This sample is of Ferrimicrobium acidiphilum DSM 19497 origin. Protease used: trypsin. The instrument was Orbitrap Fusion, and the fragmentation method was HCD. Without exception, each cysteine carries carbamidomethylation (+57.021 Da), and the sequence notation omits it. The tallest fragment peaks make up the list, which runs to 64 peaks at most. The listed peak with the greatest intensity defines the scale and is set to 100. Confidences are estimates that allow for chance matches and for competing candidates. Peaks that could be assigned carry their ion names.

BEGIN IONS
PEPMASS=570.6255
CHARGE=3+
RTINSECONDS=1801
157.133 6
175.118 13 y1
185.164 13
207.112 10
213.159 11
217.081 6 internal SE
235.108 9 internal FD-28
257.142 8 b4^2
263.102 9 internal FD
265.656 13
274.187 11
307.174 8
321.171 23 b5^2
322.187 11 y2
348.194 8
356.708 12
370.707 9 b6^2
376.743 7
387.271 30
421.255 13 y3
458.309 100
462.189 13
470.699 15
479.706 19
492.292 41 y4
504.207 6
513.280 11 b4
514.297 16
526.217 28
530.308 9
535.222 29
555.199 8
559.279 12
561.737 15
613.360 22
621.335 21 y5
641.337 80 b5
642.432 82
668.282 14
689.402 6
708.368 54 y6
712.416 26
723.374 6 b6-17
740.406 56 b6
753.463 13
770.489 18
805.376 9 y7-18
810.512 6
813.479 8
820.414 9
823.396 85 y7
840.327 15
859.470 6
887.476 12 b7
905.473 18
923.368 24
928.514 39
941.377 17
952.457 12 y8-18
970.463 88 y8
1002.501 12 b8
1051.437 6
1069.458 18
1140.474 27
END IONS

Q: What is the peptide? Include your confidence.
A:
#1 LRDQQVFDSEAVFR	0.99